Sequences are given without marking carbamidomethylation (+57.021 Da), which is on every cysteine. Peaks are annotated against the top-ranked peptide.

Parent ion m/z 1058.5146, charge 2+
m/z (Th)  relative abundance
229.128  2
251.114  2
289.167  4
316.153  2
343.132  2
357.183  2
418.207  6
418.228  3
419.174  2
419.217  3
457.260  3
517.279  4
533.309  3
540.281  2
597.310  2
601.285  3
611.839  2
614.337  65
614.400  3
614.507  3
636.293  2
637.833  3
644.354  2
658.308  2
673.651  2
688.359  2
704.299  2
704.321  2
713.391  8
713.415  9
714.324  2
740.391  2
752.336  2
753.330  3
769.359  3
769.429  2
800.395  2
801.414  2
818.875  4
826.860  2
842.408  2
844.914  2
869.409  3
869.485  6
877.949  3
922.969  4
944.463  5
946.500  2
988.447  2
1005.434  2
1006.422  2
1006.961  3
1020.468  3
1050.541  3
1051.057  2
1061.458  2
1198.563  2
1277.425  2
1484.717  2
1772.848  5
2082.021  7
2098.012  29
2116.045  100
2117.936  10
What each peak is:
y2+	289.17
b3+	316.15
y3+	418.21
y4+	517.28
b5-H2O+	540.28
y5-NH3+	597.31
y5+	614.34
y6+	713.39
b7+	800.40
b8-H2O+	869.41
y8+	869.49
y18++	944.46
b15-H2O+	1484.72
parent+	2116.05
Potential peptides:
1. VESLEQNSSGTDGVVPVENR (fairly high)
Modified residues: none | Calculated mass: 2115.0080 Da | Share of listed intensity explained: 56% | Bonds covered: 9 of 19 | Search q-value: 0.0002 | Measured neutral mass: 2115.015 Da | Residues whose order the peaks leave open: V1-E2, L4-N7, S8-D12, G13-V14, N19-R20

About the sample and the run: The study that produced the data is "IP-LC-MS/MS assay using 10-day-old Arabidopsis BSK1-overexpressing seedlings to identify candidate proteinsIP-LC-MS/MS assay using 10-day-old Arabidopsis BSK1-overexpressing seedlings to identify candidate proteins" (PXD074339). Taxon: Arabidopsis thaliana. Experimental condition: material: seedlings; time: 10 days; extract: anti-GFP immunoprecipitation. Digestion of the proteins employed trypsin. Note that the data were acquired on timsTOF Pro with CID fragmentation.